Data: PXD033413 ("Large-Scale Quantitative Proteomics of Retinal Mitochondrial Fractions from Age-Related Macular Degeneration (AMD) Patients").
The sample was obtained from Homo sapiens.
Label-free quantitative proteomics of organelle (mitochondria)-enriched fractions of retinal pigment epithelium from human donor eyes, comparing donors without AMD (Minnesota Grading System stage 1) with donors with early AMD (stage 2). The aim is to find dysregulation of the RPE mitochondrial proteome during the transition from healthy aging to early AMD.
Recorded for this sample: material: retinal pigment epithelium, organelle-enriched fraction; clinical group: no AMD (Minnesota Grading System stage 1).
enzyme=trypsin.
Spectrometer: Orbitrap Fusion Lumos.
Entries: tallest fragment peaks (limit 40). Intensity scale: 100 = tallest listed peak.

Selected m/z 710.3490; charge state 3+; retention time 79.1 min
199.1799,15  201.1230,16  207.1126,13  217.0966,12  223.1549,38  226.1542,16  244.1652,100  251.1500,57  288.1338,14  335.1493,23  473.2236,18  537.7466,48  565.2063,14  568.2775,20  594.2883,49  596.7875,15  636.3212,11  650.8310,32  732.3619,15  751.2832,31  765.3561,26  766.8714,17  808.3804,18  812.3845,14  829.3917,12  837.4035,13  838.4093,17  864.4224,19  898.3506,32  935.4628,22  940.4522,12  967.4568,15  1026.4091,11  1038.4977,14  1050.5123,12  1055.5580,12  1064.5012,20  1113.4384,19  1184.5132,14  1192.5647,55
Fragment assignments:
| m/z | ion |
|---|---|
| 244.1652 | y2 |
| 829.3917 | y6 |
| 1055.5580 | y8 |
| 251.1500 | b2 |
| 808.3804 | b7 |
| 473.2236 | b8^2+ |
| 537.7466 | b9^2+ |
| 594.2883 | b10^2+ |
| 650.8310 | b11^2+ |
| 732.3619 | b12^2+ |
| 812.3845 | b13^2+ |
| 226.1542 | y2-H2O |
| 223.1549 | a2 |
Proposed peptide: HLVVDEDHELIYC[+57.0215]YVPK, 0.99
Formula: C97H145N23O29S
Theoretical neutral mass: 2128.0299 Da
Error: -2.2 ppm
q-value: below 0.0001
Organism: Homo sapiens
Order not fixed by the main ion series: H1-L2, V3-D7, Y14-V15, P16-K17
Apparently also in the isolation window: FSASQFWDDC[+57.0215]R (2+), giving y2 335.1493, y4 565.2063, y5 751.2832, y6 898.3506, y7 1026.4091, y8 1113.4384